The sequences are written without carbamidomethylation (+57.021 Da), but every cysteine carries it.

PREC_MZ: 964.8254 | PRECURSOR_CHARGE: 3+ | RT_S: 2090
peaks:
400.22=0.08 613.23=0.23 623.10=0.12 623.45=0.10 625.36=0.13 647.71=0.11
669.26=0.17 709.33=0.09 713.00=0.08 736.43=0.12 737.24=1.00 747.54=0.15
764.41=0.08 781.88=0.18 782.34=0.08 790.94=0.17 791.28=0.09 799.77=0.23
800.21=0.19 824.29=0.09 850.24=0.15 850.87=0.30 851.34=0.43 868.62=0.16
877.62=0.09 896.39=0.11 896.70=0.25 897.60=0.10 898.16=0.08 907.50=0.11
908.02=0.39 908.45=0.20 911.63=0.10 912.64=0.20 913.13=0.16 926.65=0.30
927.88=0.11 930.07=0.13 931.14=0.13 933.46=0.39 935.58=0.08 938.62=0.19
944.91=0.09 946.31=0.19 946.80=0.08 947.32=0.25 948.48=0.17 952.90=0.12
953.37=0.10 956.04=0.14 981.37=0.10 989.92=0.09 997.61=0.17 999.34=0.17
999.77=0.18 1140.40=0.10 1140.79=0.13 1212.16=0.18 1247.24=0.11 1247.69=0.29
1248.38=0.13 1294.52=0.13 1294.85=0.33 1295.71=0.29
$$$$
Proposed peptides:
- QQQQRPATTVAGASSSPAETPSVAAAPQR	90%
Monoisotopic mass: 2891.4486 Da
Matched intensity: 16%
Backbone bonds with an ion: 7 of 28
Neutral mass: 2891.454 Da
Annotation:
y9: 896.70
y10: 997.61
y13: 1294.85
b8: 938.62
b14^2: 713.00
b16^2: 800.21
b20^2: 999.34
b23^2: 1140.79
b26^2: 1247.24
y9 isotope: 897.60

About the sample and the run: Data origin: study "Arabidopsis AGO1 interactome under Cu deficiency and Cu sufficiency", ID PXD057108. Organism: Arabidopsis thaliana. The digestion used trypsin. MS2 spectra: CID, acquired on Orbitrap Fusion. Low-resolution MS/MS; allow 0.5 m/z on fragment masses.